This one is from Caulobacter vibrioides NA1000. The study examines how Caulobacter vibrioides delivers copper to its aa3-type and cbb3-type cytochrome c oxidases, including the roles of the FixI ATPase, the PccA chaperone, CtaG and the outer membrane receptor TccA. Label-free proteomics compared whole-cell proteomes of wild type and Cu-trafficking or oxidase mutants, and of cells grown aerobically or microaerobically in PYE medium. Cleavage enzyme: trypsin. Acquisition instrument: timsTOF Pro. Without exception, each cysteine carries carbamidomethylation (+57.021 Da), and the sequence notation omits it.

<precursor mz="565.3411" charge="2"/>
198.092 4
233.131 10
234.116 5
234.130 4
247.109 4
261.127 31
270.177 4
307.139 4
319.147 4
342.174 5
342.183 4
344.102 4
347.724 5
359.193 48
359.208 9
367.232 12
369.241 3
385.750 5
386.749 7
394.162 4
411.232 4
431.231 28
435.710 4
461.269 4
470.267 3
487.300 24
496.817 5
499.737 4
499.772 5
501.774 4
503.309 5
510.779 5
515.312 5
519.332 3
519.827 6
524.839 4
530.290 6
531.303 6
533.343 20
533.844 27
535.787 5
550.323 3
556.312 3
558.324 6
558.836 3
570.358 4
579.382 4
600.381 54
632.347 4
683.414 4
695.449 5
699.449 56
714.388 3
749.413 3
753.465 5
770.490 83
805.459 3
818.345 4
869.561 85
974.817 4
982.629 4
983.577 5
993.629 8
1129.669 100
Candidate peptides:
#1 M[Oxidation]IVAVIKPSR	near certain
Chemical formula: C50H92N14O13S; Calculated monoisotopic mass: 1128.6689 Da; Precursor error: -1.1 ppm; Intensity explained: 55%; Cleavages seen: 7 of 9; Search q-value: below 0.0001; From protein: Nitrogen regulatory protein P-II (glnC, A0A0H3C637); Protein positions: 3-12; Neutral mass: 1128.668 Da
Labelled peaks: 233.131 a2, 261.127 b2, 342.174 y3-17, 342.183 b3-18, 359.208 y3, 367.232 b4-64, 385.750 y7^2, 431.231 b4, 470.267 y4-17, 487.300 y4, 533.343 precursor-64^2, 600.381 y5, 699.449 y6, 753.465 b7-18, 770.490 y7, 869.561 y8, 982.629 y9